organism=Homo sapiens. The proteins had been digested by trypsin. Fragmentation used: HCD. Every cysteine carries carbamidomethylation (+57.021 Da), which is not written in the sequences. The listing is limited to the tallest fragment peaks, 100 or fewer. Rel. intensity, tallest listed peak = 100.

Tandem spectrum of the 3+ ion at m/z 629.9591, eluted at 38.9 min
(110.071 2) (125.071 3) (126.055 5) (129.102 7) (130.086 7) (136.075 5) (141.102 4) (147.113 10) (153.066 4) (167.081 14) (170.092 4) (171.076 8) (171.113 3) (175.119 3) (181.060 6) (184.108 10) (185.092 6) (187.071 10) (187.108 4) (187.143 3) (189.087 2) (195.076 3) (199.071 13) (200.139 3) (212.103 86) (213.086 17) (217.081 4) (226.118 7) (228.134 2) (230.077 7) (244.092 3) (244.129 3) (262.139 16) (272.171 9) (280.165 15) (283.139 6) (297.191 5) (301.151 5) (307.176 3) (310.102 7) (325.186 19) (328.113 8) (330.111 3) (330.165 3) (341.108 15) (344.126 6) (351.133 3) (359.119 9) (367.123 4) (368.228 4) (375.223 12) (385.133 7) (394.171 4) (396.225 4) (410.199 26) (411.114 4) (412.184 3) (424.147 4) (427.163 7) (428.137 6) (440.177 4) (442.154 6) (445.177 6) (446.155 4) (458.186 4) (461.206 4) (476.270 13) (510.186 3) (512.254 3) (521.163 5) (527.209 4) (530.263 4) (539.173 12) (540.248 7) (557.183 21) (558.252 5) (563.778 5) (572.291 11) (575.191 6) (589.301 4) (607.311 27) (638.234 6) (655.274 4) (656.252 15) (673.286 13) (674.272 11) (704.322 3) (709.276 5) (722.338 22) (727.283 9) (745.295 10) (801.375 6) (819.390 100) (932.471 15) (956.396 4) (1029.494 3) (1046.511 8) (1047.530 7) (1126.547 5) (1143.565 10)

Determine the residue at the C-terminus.
Lysine [K].

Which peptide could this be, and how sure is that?
ESEGGDVAPNLPDMTLDK
Match confidence: near certain

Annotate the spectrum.
129.102 (y1-18), 130.086 (y1-17), 147.113 (y1), 171.113 (internal-VA), 184.108 (internal-PN-28), 185.092 (internal-PD-28), 187.071 (internal-EG), 189.087 (a2), 199.071 (b2-18), 200.139 (internal-NL-28), 212.103 (internal-PN), 213.086 (internal-PD), 217.081 (b2), 228.134 (internal-NL), 230.077 (internal-GGD), 244.092 (internal-EGG), 244.129 (y2-18), 262.139 (y2), 283.139 (internal-APN), 325.186 (internal-PNL), 328.113 (b3-18), 330.165 (internal-TLD), 344.126 (internal-PDM), 359.119 (internal-EGGD), 375.223 (y3), 385.133 (b4-18), 396.225 (internal-APNL), 410.199 (y7^2+), 442.154 (b5-18), 445.177 (internal-PDMT), 461.206 (internal-DMTL), 476.270 (y4), 557.183 (b6-18), 563.778 (y10-17^2+), 572.291 (y10^2+), 575.191 (b6), 589.301 (y5-18), 607.311 (y5), 656.252 (b7-18), 673.286 (internal-PDMTLD), 704.322 (y6-18), 722.338 (y6), 727.283 (b8-18), 745.295 (b8), 801.375 (y7-18), 819.390 (y7), 932.471 (y8), 956.396 (b10), 1029.494 (y9-17), 1046.511 (y9), 1126.547 (y10-17), 1143.565 (y10)

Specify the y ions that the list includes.
y1, y2, y3, y4, y5, y6, y7, y8, y9 and y10.